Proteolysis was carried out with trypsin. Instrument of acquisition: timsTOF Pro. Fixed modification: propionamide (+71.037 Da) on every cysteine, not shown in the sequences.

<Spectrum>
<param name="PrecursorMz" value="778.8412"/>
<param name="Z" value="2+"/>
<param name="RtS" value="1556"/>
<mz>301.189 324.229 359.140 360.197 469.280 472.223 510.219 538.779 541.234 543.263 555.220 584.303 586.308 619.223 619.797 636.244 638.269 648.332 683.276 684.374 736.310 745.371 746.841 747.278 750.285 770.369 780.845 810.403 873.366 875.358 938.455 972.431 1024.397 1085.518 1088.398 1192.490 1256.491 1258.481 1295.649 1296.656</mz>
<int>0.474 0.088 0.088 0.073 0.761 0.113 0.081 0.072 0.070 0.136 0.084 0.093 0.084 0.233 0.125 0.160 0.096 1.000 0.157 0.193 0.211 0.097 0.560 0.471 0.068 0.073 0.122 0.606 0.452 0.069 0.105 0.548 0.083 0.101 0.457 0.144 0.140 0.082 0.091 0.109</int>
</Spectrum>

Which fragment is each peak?
301.189 is y3 +PGK, 469.280 is y5 +PA, 584.303 is y6 +D, 810.403 is y8 +PE, 938.455 is y9 +Q, 619.797 is y11++ +YH, 619.223 is b4, 747.278 is b5 +Q, 1088.398 is b8 +PED, 1256.491 is b10 +PA, 555.220 is b4-CH4SO, 683.276 is b5-CH4SO, 1192.490 is b10-CH4SO, 746.841 is p-CH4SO++, 510.219 is int(PEDPA)

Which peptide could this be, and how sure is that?
(ac)-M(ox)EYHQPEDPAPGK
Certainty: confident
Looks chimeric with: SCPIIVHCSDGAGR [z=2] - 359.140 is b3, 472.223 is b4, 684.374 is b6, 736.310 is y7, 873.366 is y8, 972.431 is y9, 1085.518 is y10, 1295.649 is y12